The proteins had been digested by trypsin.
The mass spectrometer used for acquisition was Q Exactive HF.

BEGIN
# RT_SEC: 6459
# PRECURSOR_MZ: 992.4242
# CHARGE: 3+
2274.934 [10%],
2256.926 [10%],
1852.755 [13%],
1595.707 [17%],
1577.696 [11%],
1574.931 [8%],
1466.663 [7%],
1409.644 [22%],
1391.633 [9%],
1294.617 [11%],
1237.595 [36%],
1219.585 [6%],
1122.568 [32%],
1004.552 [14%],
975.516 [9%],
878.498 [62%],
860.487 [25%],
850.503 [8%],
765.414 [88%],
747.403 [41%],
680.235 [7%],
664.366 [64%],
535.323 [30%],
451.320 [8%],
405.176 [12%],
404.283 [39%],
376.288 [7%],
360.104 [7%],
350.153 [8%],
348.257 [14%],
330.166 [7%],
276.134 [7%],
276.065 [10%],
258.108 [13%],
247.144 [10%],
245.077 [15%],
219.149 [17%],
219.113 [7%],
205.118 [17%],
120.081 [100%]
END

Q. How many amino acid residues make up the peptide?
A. A total of 23 residues.

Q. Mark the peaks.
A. 120.081 -> imm. F | 205.118 -> y2 | 219.113 -> int. AF | 219.149 -> int. FV-CO | 245.077 -> int. DE | 247.144 -> int. FV | 258.108 -> int. QE | 276.065 -> int. C(cam)D | 276.134 -> int. FQ | 330.166 -> int. TLD | 350.153 -> int. FMA | 360.104 -> int. DED | 376.288 -> a1 | 404.283 -> b1 | 405.176 -> int. FQE | 535.323 -> b2 | 664.366 -> b3 | 747.403 -> b4-H2O | 765.414 -> b4 | 850.503 -> a5 | 860.487 -> b5-H2O | 878.498 -> b5 | 975.516 -> b6-H2O | 1122.568 -> b7 | 1219.585 -> b8-H2O | 1237.595 -> b8 | 1294.617 -> b9 | 1391.633 -> b10-H2O | 1409.644 -> b10 | 1466.663 -> b11 | 1577.696 -> b12-H2O | 1595.707 -> b12 | 1852.755 -> b14-H2O | 2256.926 -> b17-H2O | 2274.934 -> b17

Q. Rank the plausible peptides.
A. (tmtpro)-VMETLDEDGDGEC(cam)DFQEFMAFVS - 0.99

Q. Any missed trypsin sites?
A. It has none.

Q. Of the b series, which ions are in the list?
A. b1, b2, b3, b4, b5, b7, b8, b9, b10, b11, b12 and b17.